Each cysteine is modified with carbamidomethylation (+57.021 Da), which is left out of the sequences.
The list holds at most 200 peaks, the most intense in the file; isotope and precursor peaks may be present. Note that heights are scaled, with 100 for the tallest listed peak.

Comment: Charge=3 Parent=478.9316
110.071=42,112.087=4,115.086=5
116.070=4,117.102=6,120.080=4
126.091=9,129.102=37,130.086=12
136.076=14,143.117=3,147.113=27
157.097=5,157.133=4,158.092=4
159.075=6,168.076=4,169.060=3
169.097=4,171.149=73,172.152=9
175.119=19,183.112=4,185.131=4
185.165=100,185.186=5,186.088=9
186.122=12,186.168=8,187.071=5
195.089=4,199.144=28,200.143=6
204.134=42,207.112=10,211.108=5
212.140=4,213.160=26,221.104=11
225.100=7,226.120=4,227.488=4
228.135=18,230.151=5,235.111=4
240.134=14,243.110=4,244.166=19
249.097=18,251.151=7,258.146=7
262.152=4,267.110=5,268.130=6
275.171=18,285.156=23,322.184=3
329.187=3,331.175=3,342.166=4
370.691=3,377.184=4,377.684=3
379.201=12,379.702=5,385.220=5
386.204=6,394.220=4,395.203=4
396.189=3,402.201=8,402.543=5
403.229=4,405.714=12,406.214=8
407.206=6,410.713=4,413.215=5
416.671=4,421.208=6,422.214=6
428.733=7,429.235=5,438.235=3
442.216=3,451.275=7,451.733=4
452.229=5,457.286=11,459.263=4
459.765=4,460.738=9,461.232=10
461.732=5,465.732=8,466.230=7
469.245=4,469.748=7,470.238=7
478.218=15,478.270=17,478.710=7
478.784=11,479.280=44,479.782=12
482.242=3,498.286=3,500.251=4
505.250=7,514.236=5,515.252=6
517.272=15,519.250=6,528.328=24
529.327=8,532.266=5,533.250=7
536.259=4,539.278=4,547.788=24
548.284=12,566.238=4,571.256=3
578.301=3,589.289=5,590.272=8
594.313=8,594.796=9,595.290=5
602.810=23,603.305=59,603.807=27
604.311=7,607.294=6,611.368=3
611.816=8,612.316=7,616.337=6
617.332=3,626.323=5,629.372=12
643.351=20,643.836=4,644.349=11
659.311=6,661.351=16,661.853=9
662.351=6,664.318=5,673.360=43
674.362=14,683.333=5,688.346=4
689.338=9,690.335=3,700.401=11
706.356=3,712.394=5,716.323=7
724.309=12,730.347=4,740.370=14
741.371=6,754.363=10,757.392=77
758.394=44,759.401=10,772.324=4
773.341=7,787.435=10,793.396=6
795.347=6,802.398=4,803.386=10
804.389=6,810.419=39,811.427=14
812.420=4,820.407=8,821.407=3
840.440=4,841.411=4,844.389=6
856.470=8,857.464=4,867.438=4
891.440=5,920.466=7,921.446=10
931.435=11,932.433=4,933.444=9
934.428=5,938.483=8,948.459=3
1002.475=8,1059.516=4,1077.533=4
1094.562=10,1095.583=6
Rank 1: IVQGVQHGVNQAGK
Est. probability: 0.99
Modified residues: none
Chemical formula: C61H103N21O19
Monoisotopic mass: 1433.7739 Da
Error: -0.7 ppm
Matched intensity: 37%
Backbone bonds with an ion: 12 of 13
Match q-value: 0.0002
From protein: Suprabasin (SBSN, A6QQF6)
Taxon: Bos taurus
Matched peaks: 185.17 (a2); 603.31 (y12-NH3++); 673.36 (y7); 204.13 (y2); 110.07 (imm H); 810.42 (y8); 129.10 (y1-H2O); 147.11 (y1); 603.81 (y12-NH3++ 13C); 213.16 (b2); 547.79 (y11++); 285.16 (VQG internal); 275.17 (y3); 661.35 (y13++); 517.27 (y5); 674.36 (y7 13C); 811.43 (y8 13C); 186.12 (y2-H2O); 405.71 (y8++); 130.09 (y1-NH3); 1094.56 (y11); 461.23 (y9-NH3++); 921.45 (y9-NH3); 661.85 (y13++ 13C); 938.48 (y9); 406.21 (y8++ 13C); 611.82 (y12++); 604.31 (y12-NH3++ 13C2); 258.15 (y3-NH3); 469.75 (y9++); 612.32 (y12++ 13C); 616.34 (y6); 793.40 (y8-NH3); 662.35 (y13++ 13C2); 386.20 (y4-NH3); 422.21 (GVQH internal); 461.73 (y9-NH3++ 13C); 385.22 (y4-H2O); 413.22 (QGVQ internal); 1077.53 (y11-NH3); 459.77 (b9++); 539.28 (y11-NH3++); 403.23 (y4)

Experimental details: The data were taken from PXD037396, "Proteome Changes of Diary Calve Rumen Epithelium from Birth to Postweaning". Sample organism: Bos taurus. Sample details: strain: Holstein; material: rumen epithelium. The proteins had been digested by trypsin. The instrument in this experiment was Q Exactive HF; ions were fragmented by HCD.